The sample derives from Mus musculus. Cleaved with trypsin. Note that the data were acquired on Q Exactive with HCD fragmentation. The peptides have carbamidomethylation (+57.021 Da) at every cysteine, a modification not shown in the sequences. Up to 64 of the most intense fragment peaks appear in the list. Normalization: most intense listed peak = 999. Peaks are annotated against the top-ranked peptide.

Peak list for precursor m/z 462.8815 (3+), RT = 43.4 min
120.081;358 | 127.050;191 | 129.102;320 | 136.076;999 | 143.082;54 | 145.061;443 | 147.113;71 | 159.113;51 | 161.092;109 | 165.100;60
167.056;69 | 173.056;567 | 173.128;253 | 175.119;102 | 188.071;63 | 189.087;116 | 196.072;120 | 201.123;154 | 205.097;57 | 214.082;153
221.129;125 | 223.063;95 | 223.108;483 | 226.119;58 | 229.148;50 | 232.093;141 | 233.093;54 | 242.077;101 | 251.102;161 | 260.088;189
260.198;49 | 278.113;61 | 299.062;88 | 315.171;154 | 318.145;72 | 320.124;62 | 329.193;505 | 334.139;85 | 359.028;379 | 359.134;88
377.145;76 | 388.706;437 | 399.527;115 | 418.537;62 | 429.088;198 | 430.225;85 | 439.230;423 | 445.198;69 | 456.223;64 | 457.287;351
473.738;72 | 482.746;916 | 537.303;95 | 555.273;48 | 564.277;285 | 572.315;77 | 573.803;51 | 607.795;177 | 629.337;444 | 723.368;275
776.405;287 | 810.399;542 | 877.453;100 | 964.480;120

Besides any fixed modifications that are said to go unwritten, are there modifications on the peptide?
Modifications to report: none.

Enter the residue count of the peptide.
Residue count: 13.

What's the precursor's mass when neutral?
1385.623 Da, from (m/z − 1.00728) × 3.

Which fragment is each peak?
175.119: y1+
329.193: y3+
165.100: y3++
457.287: y4+
229.148: y4++
572.315: y5+
629.337: y6+
315.171: y6++
776.405: y7+
388.706: y7++
877.453: y8+
439.230: y8++
964.480: y9+
482.746: y9++
564.277: y10++
607.795: y11++
173.056: b2+
260.088: b3+
430.225: y8-H2O++
473.738: y9-H2O++
555.273: y10-H2O++
242.077: b3-H2O+
145.061: a2+
232.093: a3+
161.092: internal ST-CO
189.087: internal ST
205.097: internal FG
223.108: internal SY-CO
233.093: internal SY-H2O
251.102: internal SY
320.124: internal FGD
120.081: imm F
136.076: imm Y

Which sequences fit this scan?
DGSYSTFGDKPGR
Assignment confidence: 99%

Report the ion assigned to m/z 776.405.
For m/z 776.405, the assignment is y7+: the last 7 residues (FGDKPGR), charge 1+.

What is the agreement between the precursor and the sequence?
Referenced to the computed m/z of 462.8810, the error is +1.1 ppm.